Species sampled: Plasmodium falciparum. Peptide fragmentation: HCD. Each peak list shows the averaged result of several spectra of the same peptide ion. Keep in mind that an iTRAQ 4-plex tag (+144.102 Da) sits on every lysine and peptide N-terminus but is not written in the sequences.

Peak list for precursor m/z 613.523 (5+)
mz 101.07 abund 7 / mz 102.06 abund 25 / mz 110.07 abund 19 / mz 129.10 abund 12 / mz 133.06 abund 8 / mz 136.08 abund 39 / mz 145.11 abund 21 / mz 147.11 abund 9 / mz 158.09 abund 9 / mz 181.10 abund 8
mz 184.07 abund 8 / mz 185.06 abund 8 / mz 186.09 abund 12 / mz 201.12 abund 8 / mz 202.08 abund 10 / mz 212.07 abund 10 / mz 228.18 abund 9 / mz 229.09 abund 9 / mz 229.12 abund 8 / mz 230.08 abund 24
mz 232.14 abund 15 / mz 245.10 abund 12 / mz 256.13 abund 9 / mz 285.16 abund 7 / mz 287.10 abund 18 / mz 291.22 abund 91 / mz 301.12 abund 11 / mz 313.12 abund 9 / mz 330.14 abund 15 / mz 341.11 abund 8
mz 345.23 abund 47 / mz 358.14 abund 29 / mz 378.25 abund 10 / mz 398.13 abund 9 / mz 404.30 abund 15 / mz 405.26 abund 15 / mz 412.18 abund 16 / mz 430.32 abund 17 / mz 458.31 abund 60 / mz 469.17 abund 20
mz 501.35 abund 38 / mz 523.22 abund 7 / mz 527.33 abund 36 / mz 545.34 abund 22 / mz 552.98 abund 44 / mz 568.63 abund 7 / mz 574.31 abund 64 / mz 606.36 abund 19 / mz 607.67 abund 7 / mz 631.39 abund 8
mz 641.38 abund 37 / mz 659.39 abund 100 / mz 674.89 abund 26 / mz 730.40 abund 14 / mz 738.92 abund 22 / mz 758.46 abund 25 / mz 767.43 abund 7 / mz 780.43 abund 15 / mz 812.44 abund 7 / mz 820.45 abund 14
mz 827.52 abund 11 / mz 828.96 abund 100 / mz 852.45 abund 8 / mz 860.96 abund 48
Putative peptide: SLLSNVEGDNAVPM(ox)QHNNRPTQPLK
Confidence: 99%
Theoretical neutral mass: 3062.5811 Da; Bonds covered: 15 of 24; Order not fixed by the main ion series: E7-V12, N17-R19, P20-Q22
Peak assignments: 101.07: Q immonium, 102.06: E immonium, 110.07: H immonium, 145.11: intact tag, 158.09: internal-NA-CO, 184.07: internal-SN-H2O, 186.09: internal-NA, 201.12: internal-LS, 202.08: internal-SN, 229.09: internal-NN, 229.12: internal-VE, 230.08: internal-DN, 232.14: b1, 245.10: internal-PM(ox), 285.16: internal-NAV, 287.10: internal-GDN, 291.22: y1, 301.12: internal-DNA, 345.23: b2, 358.14: internal-GDNA, 404.30: y2, 405.26: y6-H2O(2+), 430.32: a3, 458.31: b3, 501.35: y3, 527.33: b4-H2O, 545.34: b4, 574.31: y13(3+), 606.36: y9(2+), 631.39: a5, 641.38: b5-H2O, 659.39: b5, 674.89: y10(2+), 730.40: y11-NH3(2+), 738.92: y11(2+), 758.46: b6, 780.43: y12-CH4SO(2+), 812.44: y12(2+), 827.52: y6, 828.96: y13-CH4SO(2+), 852.45: y13-NH3(2+), 860.96: y13(2+)